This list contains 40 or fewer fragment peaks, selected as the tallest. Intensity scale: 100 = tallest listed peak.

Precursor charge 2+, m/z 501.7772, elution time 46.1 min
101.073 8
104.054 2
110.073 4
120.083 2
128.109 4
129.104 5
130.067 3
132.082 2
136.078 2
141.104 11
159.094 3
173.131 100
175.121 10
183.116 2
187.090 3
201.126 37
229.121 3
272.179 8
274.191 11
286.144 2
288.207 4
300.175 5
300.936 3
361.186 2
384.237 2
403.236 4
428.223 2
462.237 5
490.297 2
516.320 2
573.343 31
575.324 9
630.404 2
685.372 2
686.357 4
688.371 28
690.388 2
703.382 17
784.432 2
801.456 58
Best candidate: LWQLTADR
ID confidence: 0.99
Lower-ranked matches: none found
Modifications: none
Precursor error: +10.4 ppm
Backbone bonds with an ion: 5 of 7
Order taken from the database: L1-W2, A6-D7
Fragment matches:
ion	m/z
immonium Q	101.073
immonium W	159.094
y1	175.121
a2	272.179
b2	300.175
y3	361.186
y4	462.237
y5	575.324
y6-H2O	685.372
y6-NH3	686.357
y6	703.382
Probable co-eluting peptide: TVLDGIEVR [z=2] - b2 201.126, y2 274.191, y3 403.236, y4 516.320, y5 573.343, y6 688.371, y7 801.456

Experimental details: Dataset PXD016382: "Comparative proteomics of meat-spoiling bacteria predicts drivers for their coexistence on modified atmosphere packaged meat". The sample: material: bacterial cells; medium: meat simulation medium; time: exponential growth phase. Protease for the digest: trypsin. Instrument: Q Exactive HF-X; fragmentation: HCD.